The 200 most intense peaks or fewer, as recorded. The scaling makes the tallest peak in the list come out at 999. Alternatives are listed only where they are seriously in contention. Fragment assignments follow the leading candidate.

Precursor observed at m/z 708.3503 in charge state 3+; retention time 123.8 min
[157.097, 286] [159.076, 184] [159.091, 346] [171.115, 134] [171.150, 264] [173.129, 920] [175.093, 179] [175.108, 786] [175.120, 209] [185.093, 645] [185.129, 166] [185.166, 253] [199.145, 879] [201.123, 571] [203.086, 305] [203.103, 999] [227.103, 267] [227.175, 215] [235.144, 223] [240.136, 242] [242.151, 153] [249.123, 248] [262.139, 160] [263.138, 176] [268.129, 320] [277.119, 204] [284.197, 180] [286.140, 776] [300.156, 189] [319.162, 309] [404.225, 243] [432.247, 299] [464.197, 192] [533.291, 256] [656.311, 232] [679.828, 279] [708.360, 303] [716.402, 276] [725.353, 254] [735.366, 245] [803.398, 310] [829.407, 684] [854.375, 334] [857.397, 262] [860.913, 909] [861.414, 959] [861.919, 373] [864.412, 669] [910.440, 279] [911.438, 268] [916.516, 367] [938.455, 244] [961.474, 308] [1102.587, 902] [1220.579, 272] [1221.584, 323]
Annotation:
y2	262.139
y3	319.162
y4	432.247
y5	533.291
y7	735.366
y8	864.412
y11	1220.579
y15(2+)	860.913
y16(2+)	910.440
b2	203.103
b2-H2O	185.093
b3-H2O	286.140
a2	175.108
y15(2+) 13C	861.414
y15(2+) 13C2	861.919
y11 13C	1221.584
Proposed peptide: TTTVYVTHDQIEAMTLGDK
Chance of being right: 0.99
Molecular formula: C91H147N23O33S; Monoisotopic mass: 2122.0252 Da; Error: +1.8 ppm; Bonds covered: 10 of 18; Source protein: Probable ATP-binding component of ABC transporter (PA3187, Q9HZ51); Protein's organism: Pseudomonas aeruginosa; Residues whose order the peaks leave open: Y5-H8, D9-I11, A13-M14, D18-K19

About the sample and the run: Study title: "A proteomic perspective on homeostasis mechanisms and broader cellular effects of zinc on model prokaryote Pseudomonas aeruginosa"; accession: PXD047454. The sample was prepared from Pseudomonas aeruginosa PAO1. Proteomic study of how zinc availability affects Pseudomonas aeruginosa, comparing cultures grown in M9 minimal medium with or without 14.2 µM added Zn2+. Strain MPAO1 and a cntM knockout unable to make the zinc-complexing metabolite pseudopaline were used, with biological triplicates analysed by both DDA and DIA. Experimental condition: material: cells; medium: M9 minimal medium; time: 16 h (mid-log phase). Digest: trypsin. Instrument of acquisition: Q Exactive.